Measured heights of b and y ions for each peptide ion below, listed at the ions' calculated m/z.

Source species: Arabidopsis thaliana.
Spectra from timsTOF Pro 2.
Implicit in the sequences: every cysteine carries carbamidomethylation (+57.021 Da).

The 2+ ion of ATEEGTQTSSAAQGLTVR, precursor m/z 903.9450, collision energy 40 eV
-----
375.2350   100 [y3]
545.3406   34 [y5]
589.2464   35 [b6]
673.3992   55 [y6]
717.3050   56 [b7]
744.4363   27 [y7]
815.4734   24 [y8]
818.3527   35 [b8]
902.5054   48 [y9]
905.3847   52 [b9]
989.5374   30 [y10]
992.4167   27 [b10]
1063.4539   19 [b11]
1090.5851   51 [y11]
1218.6437   71 [y12]
-----

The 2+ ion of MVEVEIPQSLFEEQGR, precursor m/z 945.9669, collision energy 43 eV
-----
231.1162   33 [b2]
360.1588   69 [b3]
459.2272   55 [b4]
588.2698   100 [b5]
701.3538   32 [b6]
765.3526   96 [y6]
1190.5801   42 [y10]
1303.6641   33 [y11]
1432.7067   26 [y12]
-----

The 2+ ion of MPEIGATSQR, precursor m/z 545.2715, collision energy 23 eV
-----
390.2096   77 [y3]
471.2272   54 [b4]
491.2572   24 [y4]
562.2944   44 [y5]
619.3158   100 [y6]
732.3999   57 [y7]
861.4424   39 [y8]
958.4952   69 [y9]
-----

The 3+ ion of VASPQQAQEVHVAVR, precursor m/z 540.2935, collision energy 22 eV
-----
405.2350   100 [y7^2]
568.8122   56 [y10^2]
581.3518   88 [y5]
632.8415   94 [y11^2]
681.3679   93 [y12^2]
724.8839   37 [y13^2]
760.4024   77 [y14^2]
937.5214   21 [y8]
1008.5585   33 [y9]
-----

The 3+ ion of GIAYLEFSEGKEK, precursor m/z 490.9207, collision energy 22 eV
-----
412.7111   85 [y7^2]
461.2718   56 [y4]
615.3061   100 [y10^2]
650.8246   69 [y11^2]
677.3464   52 [y6]
824.4149   58 [y7]
1066.5415   85 [y9]
-----

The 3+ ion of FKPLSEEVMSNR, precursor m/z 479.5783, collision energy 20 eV
-----
376.1939   100 [y3]
416.2160   71 [b7^2]
486.3075   57 [b4]
507.2344   52 [y4]
573.3395   52 [b5]
581.2820   72 [y10^2]
606.3028   57 [y5]
735.3454   34 [y6]
831.4247   24 [b7]
930.4931   42 [b8]
-----

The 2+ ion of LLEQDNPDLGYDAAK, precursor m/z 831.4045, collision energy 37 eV
-----
356.2180   66 [b3]
599.3035   100 [b5]
624.2988   54 [y6]
713.3464   57 [b6]
737.3828   23 [y7]
949.4625   60 [y9]
1063.5055   68 [y10]
1178.5323   42 [y11]
1306.5909   9 [y12]
1435.6335   65 [y13]
-----

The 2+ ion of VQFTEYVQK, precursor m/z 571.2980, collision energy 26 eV
-----
275.1714   44 [y2]
375.2027   50 [b3]
537.3031   25 [y4]
605.2930   23 [b5]
666.3457   33 [y5]
767.3934   55 [y6]
914.4618   100 [y7]
995.4833   17 [b8]
1042.5204   33 [y8]
-----

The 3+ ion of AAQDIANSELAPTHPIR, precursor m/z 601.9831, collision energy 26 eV
-----
385.2558   64 [y3]
386.1670   95 [b4]
452.7718   80 [y8^2]
499.2511   52 [b5]
560.8091   73 [y10^2]
570.2882   55 [b6]
617.8306   100 [y11^2]
653.3491   89 [y12^2]
709.8912   71 [y13^2]
720.4152   82 [y6]
767.4046   80 [y14^2]
771.3632   78 [b8]
791.4523   73 [y7]
831.4339   89 [y15^2]
900.4058   25 [b9]
904.5363   18 [y8]
1120.6110   30 [y10]
-----

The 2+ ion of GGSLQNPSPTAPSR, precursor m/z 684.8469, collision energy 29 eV
-----
315.1663   48 [b4]
359.2037   97 [y3]
430.2408   57 [y4]
443.2249   67 [b5]
531.2885   65 [y5]
557.2678   67 [b6]
628.3413   49 [y6]
715.3734   41 [y7]
741.3526   33 [b8]
812.4261   100 [y8]
838.4053   57 [b9]
926.4690   49 [y9]
1010.4902   72 [b11]
1054.5276   41 [y10]
1167.6117   5 [y11]
-----

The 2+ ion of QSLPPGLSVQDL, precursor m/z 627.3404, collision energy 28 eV
-----
329.1819   71 [b3]
375.1874   99 [y3]
474.2558   62 [y4]
561.2878   100 [y5]
580.3090   82 [b6]
674.3719   64 [y6]
693.3930   68 [b7]
780.4250   83 [b8]
828.4462   26 [y8]
879.4935   65 [b9]
925.4989   45 [y9]
1122.5790   51 [b11]
1125.6150   51 [y11]
-----

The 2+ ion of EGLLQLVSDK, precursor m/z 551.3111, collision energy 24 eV
-----
262.1397   96 [y2]
300.1554   61 [b3]
349.1718   55 [y3]
448.2402   55 [y4]
541.2980   41 [b5]
561.3243   100 [y5]
654.3821   49 [b6]
689.3828   45 [y6]
753.4505   52 [b7]
802.4669   53 [y7]
-----

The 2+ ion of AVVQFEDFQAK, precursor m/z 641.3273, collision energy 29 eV
-----
270.1812   100 [b3]
737.3464   63 [y6]
884.4149   47 [y7]
1012.4734   82 [y8]
1111.5419   94 [y9]
-----

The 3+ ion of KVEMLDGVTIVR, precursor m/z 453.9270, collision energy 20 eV
-----
274.1874   50 [y2]
387.2714   14 [y3]
487.2548   58 [b9^2]
488.2537   33 [b4]
488.3191   100 [y4]
587.3875   40 [y5]
601.3378   29 [b5]
644.4090   62 [y6]
716.3647   39 [b6]
759.4359   70 [y7]
773.3862   30 [b7]
872.4546   47 [b8]
973.5023   19 [b9]
-----